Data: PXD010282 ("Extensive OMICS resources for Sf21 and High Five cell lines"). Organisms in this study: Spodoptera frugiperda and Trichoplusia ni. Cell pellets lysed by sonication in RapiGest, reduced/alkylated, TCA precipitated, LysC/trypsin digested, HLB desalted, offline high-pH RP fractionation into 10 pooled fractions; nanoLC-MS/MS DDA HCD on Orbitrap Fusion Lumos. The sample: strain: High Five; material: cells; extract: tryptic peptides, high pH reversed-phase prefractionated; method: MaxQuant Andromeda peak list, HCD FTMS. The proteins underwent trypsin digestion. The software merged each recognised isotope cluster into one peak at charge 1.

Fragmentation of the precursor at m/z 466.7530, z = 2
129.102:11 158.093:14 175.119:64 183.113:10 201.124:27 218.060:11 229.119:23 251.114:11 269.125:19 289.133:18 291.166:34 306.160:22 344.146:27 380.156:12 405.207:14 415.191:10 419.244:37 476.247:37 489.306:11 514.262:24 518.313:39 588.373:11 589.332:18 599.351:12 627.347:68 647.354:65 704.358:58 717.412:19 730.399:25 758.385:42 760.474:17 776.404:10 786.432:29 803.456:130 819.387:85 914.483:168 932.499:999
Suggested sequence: EREVIMR
Est. probability: 99%
Chemical formula: C38H69N13O12S; Calculated mass: 931.4909 Da; Precursor mass error: +0.5 ppm; Intensity explained: 71%; Cleavages seen: 6 of 6; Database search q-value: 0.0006; Order not fixed by the main ion series: none
Assigned peaks:
129.102 11 unknown
158.093 14 y1-NH3
175.119 64 y1
183.113 10 unknown
201.124 27 unknown
218.060 11 unknown
229.119 23 unknown
251.114 11 unknown
269.125 19 b2-NH3
289.133 18 y2-NH3
291.166 34 unknown
306.160 22 y2
344.146 27 unknown
380.156 12 unknown
405.207 14 unknown
415.191 10 b3
419.244 37 y3
476.247 37 unknown
489.306 11 unknown
514.262 24 b4
518.313 39 y4
588.373 11 unknown
589.332 18 unknown
599.351 12 a5
627.347 68 b5
647.354 65 y5
704.358 58 unknown
717.412 19 unknown
730.399 25 unknown
758.385 42 b6
760.474 17 unknown
776.404 10 unknown
786.432 29 y6-NH3
803.456 130 y6
819.387 85 unknown
914.483 168 unknown
932.499 999 prec